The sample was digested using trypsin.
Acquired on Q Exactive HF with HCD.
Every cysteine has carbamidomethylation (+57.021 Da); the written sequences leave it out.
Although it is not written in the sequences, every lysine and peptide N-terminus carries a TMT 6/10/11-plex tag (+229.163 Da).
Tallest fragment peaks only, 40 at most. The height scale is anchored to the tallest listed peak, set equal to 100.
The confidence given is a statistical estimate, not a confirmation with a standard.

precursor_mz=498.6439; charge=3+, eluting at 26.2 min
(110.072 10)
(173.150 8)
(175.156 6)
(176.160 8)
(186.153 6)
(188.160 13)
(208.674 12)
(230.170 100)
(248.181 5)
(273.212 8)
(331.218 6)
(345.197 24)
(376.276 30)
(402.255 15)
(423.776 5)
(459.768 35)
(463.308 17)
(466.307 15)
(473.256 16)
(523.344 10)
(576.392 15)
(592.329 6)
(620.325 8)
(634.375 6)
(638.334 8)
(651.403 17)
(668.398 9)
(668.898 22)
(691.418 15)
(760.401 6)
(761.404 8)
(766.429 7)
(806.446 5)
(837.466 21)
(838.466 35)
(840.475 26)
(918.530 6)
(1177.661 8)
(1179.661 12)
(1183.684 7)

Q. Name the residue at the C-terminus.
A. Lysine, written K.

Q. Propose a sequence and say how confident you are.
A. TKDDISK
Confidence in the match: very high, 99%
Could also be: n/a

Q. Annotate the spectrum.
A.
m/z 230.170: cleaved tag
m/z 331.218: b1
m/z 376.276: y1
m/z 402.255: b3++
m/z 459.768: b4++
m/z 463.308: y2
m/z 576.392: y3
m/z 691.418: y4
m/z 806.446: y5
m/z 918.530: b4